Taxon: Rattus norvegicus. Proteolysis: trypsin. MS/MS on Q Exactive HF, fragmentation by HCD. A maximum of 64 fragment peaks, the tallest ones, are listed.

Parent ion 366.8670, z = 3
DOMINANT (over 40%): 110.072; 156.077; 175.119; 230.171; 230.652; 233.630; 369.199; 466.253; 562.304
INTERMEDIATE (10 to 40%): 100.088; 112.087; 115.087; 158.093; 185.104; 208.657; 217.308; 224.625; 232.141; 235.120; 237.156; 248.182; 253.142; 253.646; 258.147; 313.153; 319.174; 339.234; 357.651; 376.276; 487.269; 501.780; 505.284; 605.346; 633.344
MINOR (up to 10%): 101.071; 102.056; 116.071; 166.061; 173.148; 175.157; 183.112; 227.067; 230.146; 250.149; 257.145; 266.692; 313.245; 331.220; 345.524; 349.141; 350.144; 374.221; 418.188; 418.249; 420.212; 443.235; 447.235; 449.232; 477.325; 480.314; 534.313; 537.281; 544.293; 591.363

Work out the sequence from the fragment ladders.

The uncharged mass of the precursor at m/z 366.8670 (3+) is 1097.579 Da.

y ions, from the C-terminus, starting at water plus a proton (19.018):
y1 175.119: +156.101 = R
y2 232.141: +57.022 = G
y3 369.199: +137.058 = H
y4 466.253: +97.054 = P
Delta (MH+ - last y): 632.33 = a gap of unknown composition

b ladder from the N-terminus, baseline proton = 1.007:
b1 331.220: +330.213 = T with the terminal +229.16
b2 418.249: +87.029 = S
b3 505.284: +87.035 = S
b4 562.304: +57.020 = G
b5 633.344: +71.040 = A

The peptide matched here is [+229.1629]-TSSGAPHGR; its mass is calculated as 1097.578 Da.

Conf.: near certain, 99%
Identified fragments: imm. H = 110.072, imm. R-NH3 = 112.087, y1-NH3 = 158.093, y1 = 175.119, y3²⁺ = 185.104, tag ion = 230.171, y2 = 232.141, y4²⁺ = 233.630, internal PH = 235.120, internal SGAP = 313.153, b1 = 331.220, y3 = 369.199, b2 = 418.249, y4-NH3 = 449.232, y4 = 466.253, b3-H2O = 487.269, b3 = 505.284, a4 = 534.313, b4-H2O = 544.293, b4 = 562.304, a5 = 605.346, b5 = 633.344